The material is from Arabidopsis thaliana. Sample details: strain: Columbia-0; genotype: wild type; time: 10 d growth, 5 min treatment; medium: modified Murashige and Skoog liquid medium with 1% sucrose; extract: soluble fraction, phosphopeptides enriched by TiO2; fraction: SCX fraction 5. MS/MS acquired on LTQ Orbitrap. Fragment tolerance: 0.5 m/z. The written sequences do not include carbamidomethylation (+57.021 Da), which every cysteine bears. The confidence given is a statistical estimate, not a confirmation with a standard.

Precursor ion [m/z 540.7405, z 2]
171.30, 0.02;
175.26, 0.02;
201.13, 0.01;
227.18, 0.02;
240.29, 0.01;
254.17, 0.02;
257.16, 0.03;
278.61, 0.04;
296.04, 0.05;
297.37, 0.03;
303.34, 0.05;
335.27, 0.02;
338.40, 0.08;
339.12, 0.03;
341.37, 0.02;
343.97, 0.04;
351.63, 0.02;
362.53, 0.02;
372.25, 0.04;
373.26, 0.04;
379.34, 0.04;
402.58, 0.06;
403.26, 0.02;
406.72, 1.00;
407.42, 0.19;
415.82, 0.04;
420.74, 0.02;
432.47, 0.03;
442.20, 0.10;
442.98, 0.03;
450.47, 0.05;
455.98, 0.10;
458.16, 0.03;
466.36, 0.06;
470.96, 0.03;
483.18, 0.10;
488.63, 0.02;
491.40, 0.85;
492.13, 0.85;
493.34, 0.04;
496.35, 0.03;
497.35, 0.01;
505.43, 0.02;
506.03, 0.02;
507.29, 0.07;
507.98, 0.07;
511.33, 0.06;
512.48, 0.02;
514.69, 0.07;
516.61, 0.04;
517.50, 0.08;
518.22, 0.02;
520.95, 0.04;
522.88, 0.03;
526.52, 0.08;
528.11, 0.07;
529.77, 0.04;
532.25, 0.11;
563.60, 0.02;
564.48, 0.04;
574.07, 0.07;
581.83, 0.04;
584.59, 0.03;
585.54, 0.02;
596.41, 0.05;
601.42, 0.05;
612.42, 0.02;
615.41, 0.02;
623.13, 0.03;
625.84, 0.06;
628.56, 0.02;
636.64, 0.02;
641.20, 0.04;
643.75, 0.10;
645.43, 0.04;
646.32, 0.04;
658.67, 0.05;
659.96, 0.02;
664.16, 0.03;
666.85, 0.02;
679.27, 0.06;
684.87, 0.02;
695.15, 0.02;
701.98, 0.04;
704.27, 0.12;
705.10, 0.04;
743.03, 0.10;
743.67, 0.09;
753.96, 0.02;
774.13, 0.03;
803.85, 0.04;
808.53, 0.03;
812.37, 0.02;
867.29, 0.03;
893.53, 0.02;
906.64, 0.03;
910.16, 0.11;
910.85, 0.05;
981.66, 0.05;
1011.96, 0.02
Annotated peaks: y1 = 175.26, y4 = 402.58, y5 = 517.50, y7 = 743.67, y8^2+ = 455.98, y9 = 981.66, b2 = 171.30, b3 = 338.40, b5 = 564.48, b9 = 906.64, y6-18 = 628.56, y8-98^2+ = 406.72, b3-98 = 240.29, b5-98 = 466.36, b9-98 = 808.53, a4 = 407.42, p-98^2+ = 492.13
Suggested sequence: VAS(+79.97)PEN(+0.98)GAVR
Certainty: almost certain
PTMs: phosphorylation on S3 and deamidation on N6
Monoisotopic mass: 1079.4649 Da
Matched intensity: 39%
Protein match: Serine/arginine-rich splicing factor RS41 (RS41, P92966)